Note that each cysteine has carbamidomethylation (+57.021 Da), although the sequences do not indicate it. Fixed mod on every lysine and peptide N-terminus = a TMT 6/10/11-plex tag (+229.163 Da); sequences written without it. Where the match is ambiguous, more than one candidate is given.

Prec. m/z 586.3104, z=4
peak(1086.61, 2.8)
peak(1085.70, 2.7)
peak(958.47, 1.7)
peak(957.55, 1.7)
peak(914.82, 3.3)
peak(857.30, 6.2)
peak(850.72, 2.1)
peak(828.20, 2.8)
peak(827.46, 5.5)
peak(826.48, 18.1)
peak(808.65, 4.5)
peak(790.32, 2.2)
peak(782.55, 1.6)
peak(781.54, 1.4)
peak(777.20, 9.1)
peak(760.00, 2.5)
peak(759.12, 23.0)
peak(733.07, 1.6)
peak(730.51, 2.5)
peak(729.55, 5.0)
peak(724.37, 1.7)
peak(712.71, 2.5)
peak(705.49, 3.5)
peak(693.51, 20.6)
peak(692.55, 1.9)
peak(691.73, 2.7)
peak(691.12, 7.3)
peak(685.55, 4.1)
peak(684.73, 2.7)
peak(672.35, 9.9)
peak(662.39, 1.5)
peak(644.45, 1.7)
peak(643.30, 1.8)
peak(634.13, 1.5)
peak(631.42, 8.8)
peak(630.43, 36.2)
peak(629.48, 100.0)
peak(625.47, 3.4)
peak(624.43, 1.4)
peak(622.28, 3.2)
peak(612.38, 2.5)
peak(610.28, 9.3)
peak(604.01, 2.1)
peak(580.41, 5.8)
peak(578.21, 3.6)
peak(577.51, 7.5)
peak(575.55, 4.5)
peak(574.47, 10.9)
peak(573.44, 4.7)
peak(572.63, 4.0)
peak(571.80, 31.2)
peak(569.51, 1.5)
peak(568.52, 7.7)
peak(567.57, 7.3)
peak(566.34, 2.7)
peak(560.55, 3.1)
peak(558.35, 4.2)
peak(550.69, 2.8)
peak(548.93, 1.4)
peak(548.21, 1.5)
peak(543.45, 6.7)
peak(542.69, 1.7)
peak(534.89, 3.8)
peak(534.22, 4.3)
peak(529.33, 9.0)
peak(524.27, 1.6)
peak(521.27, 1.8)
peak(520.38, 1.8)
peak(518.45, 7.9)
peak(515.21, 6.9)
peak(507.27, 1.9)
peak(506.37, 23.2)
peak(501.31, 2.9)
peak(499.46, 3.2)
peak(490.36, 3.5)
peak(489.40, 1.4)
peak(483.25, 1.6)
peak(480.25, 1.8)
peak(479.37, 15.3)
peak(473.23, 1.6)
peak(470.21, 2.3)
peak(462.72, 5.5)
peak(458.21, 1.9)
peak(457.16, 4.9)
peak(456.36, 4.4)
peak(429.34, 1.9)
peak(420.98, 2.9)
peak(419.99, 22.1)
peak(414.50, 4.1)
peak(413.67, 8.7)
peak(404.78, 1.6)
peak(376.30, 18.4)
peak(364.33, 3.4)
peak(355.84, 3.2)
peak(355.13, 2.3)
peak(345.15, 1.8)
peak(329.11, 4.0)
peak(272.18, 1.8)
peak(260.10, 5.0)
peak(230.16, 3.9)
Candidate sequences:
* DLATPVMQPCTALDSHK	firm, 99%
Intensity explained: 45%; Source protein: Gamma-taxilin (TXLNG, Q9NUQ3); Residues: 471-487; Observed mass: 2341.212 Da
Marked peaks: 376.30: y1+, 629.48: y9++, 419.99: y9+++, 693.51: y10++, 759.12: y11++, 506.37: y11+++, 571.80: y13+++, 529.33: b3+, 826.48: b6+, 479.37: b7++, 1085.70: b8+, 612.38: b4-H2O+, 827.46: b6+ isotope

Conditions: Sample from Homo sapiens. Digestion of the proteins employed trypsin. Run on Orbitrap Fusion Lumos, fragmented with CID. Fragment m/z values are accurate only to about 0.5.